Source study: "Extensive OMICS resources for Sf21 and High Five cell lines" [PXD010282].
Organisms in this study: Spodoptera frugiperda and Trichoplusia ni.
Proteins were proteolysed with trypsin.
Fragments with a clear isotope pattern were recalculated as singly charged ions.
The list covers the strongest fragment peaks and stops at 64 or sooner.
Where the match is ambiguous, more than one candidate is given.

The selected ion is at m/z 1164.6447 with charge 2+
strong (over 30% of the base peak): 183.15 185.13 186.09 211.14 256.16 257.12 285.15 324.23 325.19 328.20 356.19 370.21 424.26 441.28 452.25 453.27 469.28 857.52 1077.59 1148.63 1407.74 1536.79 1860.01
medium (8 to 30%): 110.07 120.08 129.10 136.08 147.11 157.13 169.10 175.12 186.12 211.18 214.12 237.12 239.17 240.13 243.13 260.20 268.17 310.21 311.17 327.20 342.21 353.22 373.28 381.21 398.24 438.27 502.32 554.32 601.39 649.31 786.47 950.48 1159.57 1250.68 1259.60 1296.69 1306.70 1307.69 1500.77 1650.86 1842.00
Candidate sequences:
* LAANVPLIETGTAGYAGQVELIK (99%)
Theoretical neutral mass: 2327.2737 Da | Precursor error: +0.5 ppm | Explained intensity: 77% | Cleavages seen: 15 of 22 | Observed mass: 2327.275 Da | Peptide ends: one end was not made by the enzyme
Fragment annotation: 129.10 (y1-H2O), 136.08 (immonium Y), 147.11 (y1), 157.13 (a2), 183.15 (internal PL-CO), 185.13 (b2), 186.09 (internal AN), 186.12 (internal NV-CO), 211.14 (internal PL), 214.12 (internal NV), 243.13 (internal IE), 256.16 (b3), 257.12 (internal AAN), 260.20 (y2), 285.15 (internal ANV), 310.21 (internal VPL), 311.17 (internal NVP), 324.23 (internal PLI), 342.21 (a4), 356.19 (internal AANV), 370.21 (b4), 373.28 (y3), 424.26 (internal NVPL), 441.28 (a5), 452.25 (b5-NH3), 453.27 (internal PLIE), 469.28 (b5), 502.32 (y4), 554.32 (internal PLIET), 601.39 (y5), 786.47 (y7), 1077.59 (y10), 1148.63 (y11), 1306.70 (y13), 1407.74 (y14), 1536.79 (y15), 1842.00 (y18-H2O), 1860.01 (y18)